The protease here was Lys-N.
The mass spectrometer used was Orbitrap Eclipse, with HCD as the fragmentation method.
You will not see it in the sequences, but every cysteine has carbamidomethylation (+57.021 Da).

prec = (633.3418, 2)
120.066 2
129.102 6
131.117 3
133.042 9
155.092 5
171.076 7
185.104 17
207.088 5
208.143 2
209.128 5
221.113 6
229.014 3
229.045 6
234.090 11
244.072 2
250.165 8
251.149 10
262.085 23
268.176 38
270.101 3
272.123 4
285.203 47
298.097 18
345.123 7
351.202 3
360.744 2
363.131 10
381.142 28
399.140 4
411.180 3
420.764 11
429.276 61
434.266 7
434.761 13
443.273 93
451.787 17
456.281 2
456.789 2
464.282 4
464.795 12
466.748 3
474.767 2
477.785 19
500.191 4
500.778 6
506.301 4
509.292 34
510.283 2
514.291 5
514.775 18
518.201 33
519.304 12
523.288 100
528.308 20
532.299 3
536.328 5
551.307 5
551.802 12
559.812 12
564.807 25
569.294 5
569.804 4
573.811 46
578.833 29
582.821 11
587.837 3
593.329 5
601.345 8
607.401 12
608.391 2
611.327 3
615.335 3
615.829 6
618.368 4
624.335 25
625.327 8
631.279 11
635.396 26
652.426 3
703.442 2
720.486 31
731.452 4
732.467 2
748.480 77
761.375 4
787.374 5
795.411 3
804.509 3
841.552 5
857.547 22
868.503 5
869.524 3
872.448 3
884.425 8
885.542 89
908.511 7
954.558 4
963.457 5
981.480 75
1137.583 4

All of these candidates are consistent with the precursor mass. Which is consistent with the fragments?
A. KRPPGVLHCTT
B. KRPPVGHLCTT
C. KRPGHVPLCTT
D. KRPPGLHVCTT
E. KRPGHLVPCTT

A
Matching the b and y ions to the spectrum gives 18 for A, 15 for B, 12 for C, 14 for D and 12 for E.

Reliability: 99%
Assigned peaks: 120.066 -> y(1), 133.042 -> imm(C(cam)), 221.113 -> y(2), 234.090 -> int. CT-CO, 244.072 -> int. CT-H2O, 251.149 -> int. LH, 262.085 -> int. CT, 268.176 -> b(2)-NH3, 270.101 -> int. HC-CO, 285.203 -> b(2), 298.097 -> int. HC, 351.202 -> int. PPGV, 363.131 -> y(3)-H2O, 381.142 -> y(3), 399.140 -> int. HCT, 411.180 -> int. LHC, 434.266 -> b(8)-H2O(2+), 434.761 -> b(8)-NH3(2+), 443.273 -> b(8)(2+), 464.282 -> int. PPGVL, 500.191 -> y(4)-H2O, 514.775 -> b(9)-NH3(2+), 518.201 -> y(4), 519.304 -> b(5)-NH3, 523.288 -> b(9)(2+), 536.328 -> b(5), 564.807 -> b(10)-H2O(2+), 569.294 -> y(10)(2+), 573.811 -> b(10)(2+), 601.345 -> int. PPGVLH, 607.401 -> a(6), 618.368 -> b(6)-NH3, 624.335 -> prec-H2O(2+), 631.279 -> y(5), 635.396 -> b(6), 720.486 -> a(7), 731.452 -> b(7)-NH3, 748.480 -> b(7), 787.374 -> y(7), 857.547 -> a(8), 884.425 -> y(8), 885.542 -> b(8), 981.480 -> y(9), 1137.583 -> y(10)